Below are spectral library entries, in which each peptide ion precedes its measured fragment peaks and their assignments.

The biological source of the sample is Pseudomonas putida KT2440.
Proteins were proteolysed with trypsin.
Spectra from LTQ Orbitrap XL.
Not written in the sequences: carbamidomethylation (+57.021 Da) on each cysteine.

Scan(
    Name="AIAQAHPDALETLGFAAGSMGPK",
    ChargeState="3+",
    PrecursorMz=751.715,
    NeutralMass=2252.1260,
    productMz=[157.133, 185.128, 187.145, 244.165, 301.187, 390.196, 576.282, 592.320, 600.801, 609.805, 647.316, 718.353, 865.426, 875.432, 922.444, 988.524, 1016.473, 1035.516, 1117.559, 1200.595, 1218.609, 1388.722],
    ab=[14.0, 6.8, 2.9, 6.1, 20.9, 6.2, 39.3, 10.8, 16.4, 2.9, 56.3, 53.3, 27.6, 7.3, 100.0, 16.3, 2.9, 6.7, 19.1, 25.6, 15.4, 10.8],
    label=["a2", "b2", "", "y2", "y3", "", "y6", "b6", "b12-H2O 2+", "b12 2+", "y7", "y8", "y9", "b9", "y10", "b10", "", "y11", "b11", "b12-H2O", "b12", "b14"]
)
P(correct): 0.99